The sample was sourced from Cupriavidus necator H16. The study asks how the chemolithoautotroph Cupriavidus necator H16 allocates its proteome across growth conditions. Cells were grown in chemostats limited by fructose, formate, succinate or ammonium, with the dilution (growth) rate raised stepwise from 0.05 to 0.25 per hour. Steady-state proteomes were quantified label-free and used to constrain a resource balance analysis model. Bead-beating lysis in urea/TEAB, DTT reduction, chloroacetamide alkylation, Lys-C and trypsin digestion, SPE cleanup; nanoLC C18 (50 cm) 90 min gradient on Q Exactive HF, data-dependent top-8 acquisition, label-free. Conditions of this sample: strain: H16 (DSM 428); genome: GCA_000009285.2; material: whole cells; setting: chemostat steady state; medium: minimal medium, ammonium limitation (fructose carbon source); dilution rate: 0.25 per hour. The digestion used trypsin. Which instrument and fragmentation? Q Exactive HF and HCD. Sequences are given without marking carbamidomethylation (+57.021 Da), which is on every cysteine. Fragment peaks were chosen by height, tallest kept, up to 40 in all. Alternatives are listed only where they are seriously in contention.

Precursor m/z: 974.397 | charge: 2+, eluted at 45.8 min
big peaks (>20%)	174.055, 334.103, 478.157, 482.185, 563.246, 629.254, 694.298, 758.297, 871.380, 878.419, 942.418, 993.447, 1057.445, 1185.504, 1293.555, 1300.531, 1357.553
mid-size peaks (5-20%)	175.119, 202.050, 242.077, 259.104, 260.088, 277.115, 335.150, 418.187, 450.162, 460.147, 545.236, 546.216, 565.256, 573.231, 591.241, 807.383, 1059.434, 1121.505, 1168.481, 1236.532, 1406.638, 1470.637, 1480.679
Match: GSDW(diox)LGDQDAIEFM(ox)CR (90%)
PTMs: dioxidation on W4 and oxidation on M14; Chemical formula: C80H118N22O31S2; Intensity explained: 90%; Cleavages seen: 13 of 15; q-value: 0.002; From protein: Succinate dehydrogenase flavoprotein subunit (sdhA, Q0K8F9); Position in protein: 80-95; Measured neutral mass: 1946.779 Da; Order not shown by the fragments: G1-D3
Ion assignments: y1+ = 175.119 | b3-H2O+ = 242.077 | b3+ = 260.088 | DW(diox) internal = 334.103 | y2+ = 335.150 | y3-CH4SO+ = 418.187 | a4+ = 450.162 | b4-H2O+ = 460.147 | b4+ = 478.157 | y3+ = 482.185 | a5+ = 563.246 | y4-CH4SO+ = 565.256 | b5-H2O+ = 573.231 | b5+ = 591.241 | y4+ = 629.254 | y5-CH4SO+ = 694.298 | y5+ = 758.297 | y6-CH4SO+ = 807.383 | y6+ = 871.380 | y7-CH4SO+ = 878.419 | y7+ = 942.418 | y8-CH4SO+ = 993.447 | y8+ = 1057.445 | y9-CH4SO+ = 1121.505 | y9-NH3+ = 1168.481 | y9+ = 1185.504 | y10-CH4SO+ = 1236.532 | y11-CH4SO+ = 1293.555 | y10+ = 1300.531 | y11+ = 1357.553 | y12-CH4SO+ = 1406.638 | y12+ = 1470.637